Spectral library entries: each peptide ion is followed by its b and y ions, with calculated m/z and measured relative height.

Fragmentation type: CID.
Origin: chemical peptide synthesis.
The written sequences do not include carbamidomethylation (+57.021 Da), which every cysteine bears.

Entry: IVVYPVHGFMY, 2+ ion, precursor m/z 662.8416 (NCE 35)
213.160	26	b2
312.228	21	b3
313.122	15	y2
377.173	1	y6(2+)
425.699	4	y7(2+)
433.250	1	b8(2+)
460.190	1	y3
475.292	12	b4
506.784	7	b9(2+)
507.231	7	y8(2+)
517.212	1	y4
556.765	43	y9(2+)
572.305	29	b10(2+)
572.344	29	b5
606.299	3	y10(2+)
654.270	5	y5
671.413	2	b6
753.339	1	y6
808.472	3	b7
850.392	76	y7
865.493	1	b8
1012.561	27	b9
1013.455	74	y8
1112.523	100	y9
1143.602	24	b10
1211.592	3	y10

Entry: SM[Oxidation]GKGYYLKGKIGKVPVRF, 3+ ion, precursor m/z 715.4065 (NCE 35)
235.075	3	b2
239.110	1	b5(2+)
292.096	2	b3
309.192	1	y5(2+)
322.187	2	y2
373.240	1	y6(2+)
401.750	1	y7(2+)
402.173	1	b7(2+)
420.191	3	b4
421.256	1	y3
458.292	4	y8(2+)
458.715	3	b8(2+)
477.213	2	b5
518.309	44	y4
522.340	6	y9(2+)
522.763	6	b9(2+)
550.851	29	y10(2+)
551.273	29	b10(2+)
615.321	32	b11(2+)
617.377	33	y5
640.276	14	b6
671.440	33	y12(2+)
671.863	33	b12(2+)
700.374	10	b13(2+)
745.472	15	y6
752.972	9	y13(2+)
764.421	18	b14(2+)
802.493	83	y7
803.339	33	b7
813.955	23	b15(2+)
834.503	15	y14(2+)
863.014	100	y15(2+)
912.016	2	b17(2+)
915.577	45	y8
916.423	32	b8
927.062	13	y16(2+)
955.572	79	y17(2+)
1043.672	4	y9
1044.518	10	b9
1100.694	15	y10
1101.540	12	b10
1228.789	2	y11
1229.635	2	b11
1341.873	1	y12
1342.719	1	b12
1399.740	1	b13
1504.936	1	y13
1527.835	1	b14
1626.904	1	b15
1668.000	1	y14
1725.021	1	y15

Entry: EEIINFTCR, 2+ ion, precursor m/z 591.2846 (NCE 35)
175.119	2	y1
259.092	7	b2
292.136	1	y4(2+)
335.150	9	y2
349.158	1	y5(2+)
372.177	10	b3
405.700	8	y6(2+)
436.197	45	y3
462.242	11	y7(2+)
485.261	9	b4
526.763	1	y8(2+)
583.266	42	y4
599.304	1	b5
697.309	100	y5
746.372	4	b6
810.393	35	y6
847.420	2	b7
923.477	14	y7
1007.450	2	b8

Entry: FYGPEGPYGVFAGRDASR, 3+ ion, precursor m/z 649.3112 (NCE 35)
262.151	1	y2
302.662	1	y5(2+)
311.139	6	b2
331.172	1	y6(2+)
333.188	1	y3
366.691	1	y7(2+)
368.160	3	b3
440.225	1	y8(2+)
448.215	1	y4
465.213	1	b4
489.759	1	y9(2+)
518.270	2	y10(2+)
594.256	1	b5
648.328	1	y12(2+)
661.338	1	y6
676.839	12	y13(2+)
732.375	1	y7
741.360	4	y14(2+)
789.887	18	y15(2+)
807.373	1	b15(2+)
818.397	100	y16(2+)
842.891	1	b16(2+)
879.443	1	y8
886.407	1	b17(2+)
899.929	4	y17(2+)
911.393	1	b8
968.415	1	b9
978.512	1	y9
1035.533	1	y10
1067.483	1	b10
1198.596	1	y11
1285.589	1	b12
1635.787	1	y16

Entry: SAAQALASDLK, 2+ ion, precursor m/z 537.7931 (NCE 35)
159.076	5	b2
230.114	14	b3
260.197	24	y2
267.150	1	y5(2+)
358.172	20	b4
359.211	7	y7(2+)
375.224	26	y3
423.240	12	y8(2+)
429.209	30	b5
458.759	78	y9(2+)
462.256	59	y4
494.277	2	y10(2+)
533.293	4	y5
542.293	4	b6
613.330	35	b7
646.377	82	y6
700.362	17	b8
717.414	100	y7
815.389	12	b9
845.473	34	y8
916.510	34	y9
928.473	16	b10
987.547	1	y10

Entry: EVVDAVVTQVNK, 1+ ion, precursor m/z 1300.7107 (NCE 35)
360.224	1	y3
443.214	8	b4
488.283	18	y4
514.251	26	b5
589.330	83	y5
613.319	56	b6
688.399	54	y6
712.388	37	b7
787.467	17	y7
813.435	19	b8
858.504	100	y8
941.494	42	b9
973.531	31	y9
1040.562	52	b10
1072.600	19	y10
1154.605	10	b11
1171.668	7	y11

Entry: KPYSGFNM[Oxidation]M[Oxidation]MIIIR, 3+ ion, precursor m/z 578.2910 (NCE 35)
175.119	11	y1
195.113	1	b3(2+)
201.147	4	y3(2+)
226.155	7	b2
257.689	2	y4(2+)
267.140	2	b5(2+)
288.203	24	y2
323.209	8	y5(2+)
340.674	2	b6(2+)
389.218	32	b3
396.727	16	y6(2+)
397.695	11	b7(2+)
401.287	97	y3
470.245	58	y7(2+)
471.213	30	b8(2+)
476.250	14	b4
514.371	100	y4
527.266	27	y8(2+)
533.272	12	b5
544.731	52	b9(2+)
610.251	31	b10(2+)
629.311	10	y10(2+)
645.412	95	y5
666.793	19	b11(2+)
672.827	20	y11(2+)
680.340	49	b6
723.335	17	b12(2+)
754.359	23	y12(2+)
779.877	14	b13(2+)
792.447	33	y6
794.383	32	b7
802.885	13	y13(2+)
939.482	4	y7
941.419	7	b8
1053.525	1	y8
1088.454	2	b9
1219.495	2	b10
1257.615	1	y10
1332.578	1	b11

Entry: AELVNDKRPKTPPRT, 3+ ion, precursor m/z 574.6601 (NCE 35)
187.113	1	y3(2+)
201.087	8	b2
235.640	1	y4(2+)
276.167	1	y2
286.164	1	y5(2+)
314.171	10	b3
350.211	1	y6(2+)
373.219	1	y3
398.737	1	y7(2+)
413.239	3	b4
463.756	3	b8(2+)
470.272	16	y4
476.788	7	y8(2+)
512.283	1	b9(2+)
527.282	3	b5
540.835	100	y9(2+)
571.320	1	y5
598.349	8	y10(2+)
626.854	1	b11(2+)
642.309	7	b6
655.370	34	y11(2+)
675.380	1	b12(2+)
699.415	1	y6
704.905	49	y12(2+)
761.447	54	y13(2+)
770.404	1	b7
796.468	8	y7
825.968	2	y14(2+)
926.505	1	b8
952.569	1	y8
1080.664	1	y9
1151.653	1	b10
1252.701	1	b11
1309.734	1	y11

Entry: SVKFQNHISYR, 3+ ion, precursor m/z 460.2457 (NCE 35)
175.119	1	y1
187.108	4	b2
231.639	1	b4(2+)
269.653	1	y4(2+)
315.203	1	b3
338.182	6	y2
352.690	1	b6(2+)
395.204	3	y6(2+)
421.219	18	b7(2+)
425.214	27	y3
462.271	1	b4
477.761	8	b8(2+)
521.277	1	b9(2+)
532.767	27	y8(2+)
538.298	17	y4
590.330	1	b5
596.815	100	y9(2+)
602.809	1	b10(2+)
646.349	2	y10(2+)
675.357	2	y5
704.373	2	b6
789.400	1	y6
841.432	2	b7
917.459	1	y7
1064.527	1	y8

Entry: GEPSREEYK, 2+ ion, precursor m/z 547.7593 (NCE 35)
187.071	2	b2
264.132	1	b5(2+)
284.634	1	y4(2+)
310.176	28	y2
439.219	5	y3
454.727	100	y7(2+)
474.707	4	b8(2+)
519.249	4	y8(2+)
527.257	6	b5
656.300	5	b6
724.362	1	y5
785.342	52	b7
811.394	1	y6
908.447	15	y7
948.406	10	b8